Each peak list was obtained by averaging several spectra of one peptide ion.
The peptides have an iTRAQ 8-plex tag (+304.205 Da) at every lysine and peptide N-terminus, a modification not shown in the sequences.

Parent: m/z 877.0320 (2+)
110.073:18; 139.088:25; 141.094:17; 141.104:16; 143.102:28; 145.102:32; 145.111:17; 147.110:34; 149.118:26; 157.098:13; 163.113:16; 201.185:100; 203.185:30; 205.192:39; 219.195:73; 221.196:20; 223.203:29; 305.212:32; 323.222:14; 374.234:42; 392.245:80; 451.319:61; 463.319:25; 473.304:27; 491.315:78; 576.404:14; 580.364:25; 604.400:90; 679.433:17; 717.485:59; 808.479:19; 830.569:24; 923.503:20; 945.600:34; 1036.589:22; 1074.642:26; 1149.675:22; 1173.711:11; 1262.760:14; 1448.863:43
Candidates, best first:
- SVILLDEVEK (99%)
Modified residues: only the fixed ones; Chemical formula: C65[13C]14H137N17[15N]2O24; Calculated monoisotopic mass: 1752.0494 Da; Bonds covered: 9 of 9; Protein match: Chaperone protein ClpB (clpB, P63284)
Peak assignments: b3 = 604.400 | b1 = 392.245 | b2 = 491.315 | y1 = 451.319 | b4 = 717.485 | b6 = 945.600 | cleaved tag = 305.212 | b2-H2O = 473.304 | b7 = 1074.642 | a2 = 463.319 | y2 = 580.364 | b5 = 830.569 | y7 = 1149.675 | y6 = 1036.589 | y5 = 923.503 | y4 = 808.479 | y3 = 679.433 | y8 = 1262.760 | a3 = 576.404 | b8 = 1173.711

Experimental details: Sample: Escherichia coli. The fragments were produced by HCD.